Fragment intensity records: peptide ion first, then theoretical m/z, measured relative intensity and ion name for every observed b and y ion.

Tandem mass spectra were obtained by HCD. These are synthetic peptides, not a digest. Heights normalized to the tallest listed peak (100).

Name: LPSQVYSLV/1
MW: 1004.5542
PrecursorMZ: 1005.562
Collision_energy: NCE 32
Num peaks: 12
211.144 18 b2
231.170 6 y2
298.176 11 b3
318.202 2 y3
426.235 100 b4
481.266 5 y4
525.303 88 b5
688.366 28 b6
708.393 2 y6
775.398 29 b7
888.483 9 b8
892.477 5 y8

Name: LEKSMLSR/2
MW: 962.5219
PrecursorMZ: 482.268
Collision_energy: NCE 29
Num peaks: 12
175.119 12 y1
243.134 21 b2
262.151 6 y2
361.205 58 y6^2
371.229 2 b3
375.235 26 y3
425.726 18 y7^2
458.261 5 b4
506.276 23 y4
593.308 100 y5
721.403 79 y6
850.445 21 y7

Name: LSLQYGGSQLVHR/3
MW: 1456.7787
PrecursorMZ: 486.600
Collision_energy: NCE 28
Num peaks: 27
156.593 1 y2^2
175.119 11 y1
201.123 39 b2
206.127 1 y3^2
262.669 3 y4^2
312.178 24 y2
314.207 1 b3
326.698 2 y5^2
370.214 4 y6^2
398.725 9 y7^2
411.246 24 y3
427.236 38 y8^2
442.266 7 b4
508.767 100 y9^2
524.330 17 y4
572.797 49 y10^2
605.329 3 b5
629.339 74 y11^2
652.389 6 y5
672.855 93 y12^2
739.421 4 y6
796.442 7 y7
806.404 1 b8
853.464 28 y8
934.463 3 b9
1016.527 25 y9
1144.586 2 y10

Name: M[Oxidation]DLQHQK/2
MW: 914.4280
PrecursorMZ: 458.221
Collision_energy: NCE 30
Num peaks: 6
147.113 100 y1
263.070 30 b2
275.171 28 y2
412.230 28 y3
653.373 28 y5
768.400 20 y6

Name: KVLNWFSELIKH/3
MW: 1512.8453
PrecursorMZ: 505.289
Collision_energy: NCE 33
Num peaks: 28
156.077 100 y1
199.132 1 y3^2
228.171 4 b2
255.674 8 y4^2
284.172 38 y2
320.195 4 y5^2
321.192 3 b5^2
341.255 8 b3
363.711 22 y6^2
394.726 2 b6^2
397.256 20 y3
437.245 8 y7^2
455.298 11 b4
510.340 21 y4
530.285 5 y8^2
587.306 9 y9^2
639.382 17 y5
641.377 47 b5
643.848 10 y10^2
693.382 8 y11^2
726.414 60 y6
788.445 6 b6
873.483 12 y7
875.477 4 b7
1004.520 4 b8
1059.562 3 y8
1117.604 1 b9
1173.605 2 y9

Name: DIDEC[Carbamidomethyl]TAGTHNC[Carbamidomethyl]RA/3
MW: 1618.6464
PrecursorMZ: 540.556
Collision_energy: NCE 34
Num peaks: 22
229.118 36 b2
246.156 4 y2
329.148 11 y5^2
344.145 12 b3
379.672 5 y6^2
406.187 15 y3
408.182 17 y7^2
443.701 25 y8^2
473.188 4 b4
494.225 34 y9^2
520.230 39 y4
574.240 61 y10^2
607.741 1 b11^2
638.761 24 y11^2
657.289 36 y5
687.756 17 b12^2
696.275 100 y12^2
758.336 17 y6
815.358 65 y7
886.395 42 y8
987.443 26 y9
1147.473 7 y10

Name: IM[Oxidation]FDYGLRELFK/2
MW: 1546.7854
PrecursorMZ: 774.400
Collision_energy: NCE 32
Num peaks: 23
147.113 34 y1
261.127 49 b2
294.181 45 y2
407.265 8 y3
408.195 6 b3
513.293 17 y8^2
523.222 12 b4
536.308 5 y4
570.806 5 y9^2
571.271 13 b9^2
627.813 3 b10^2
644.340 28 y10^2
692.409 11 y5
717.858 32 y11^2
805.493 6 y6
862.515 43 y7
1012.492 6 b8
1025.578 68 y8
1140.605 38 y9
1254.619 12 b10
1287.673 100 y10
1401.687 7 b11
1434.709 3 y11

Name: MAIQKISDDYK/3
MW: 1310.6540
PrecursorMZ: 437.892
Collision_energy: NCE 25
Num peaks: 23
147.113 12 y1
203.085 24 b2
286.665 1 b5^2
310.176 53 y2
316.169 3 b3
343.207 1 b6^2
370.677 1 y6^2
425.203 6 y3
434.724 4 y7^2
444.228 2 b4
444.236 2 b8^2
498.753 12 y8^2
501.750 3 b9^2
540.230 4 y4
555.295 48 y9^2
572.323 1 b5
590.814 100 y10^2
627.262 27 y5
685.407 1 b6
740.346 19 y6
868.441 21 y7
996.500 6 y8
1002.492 1 b9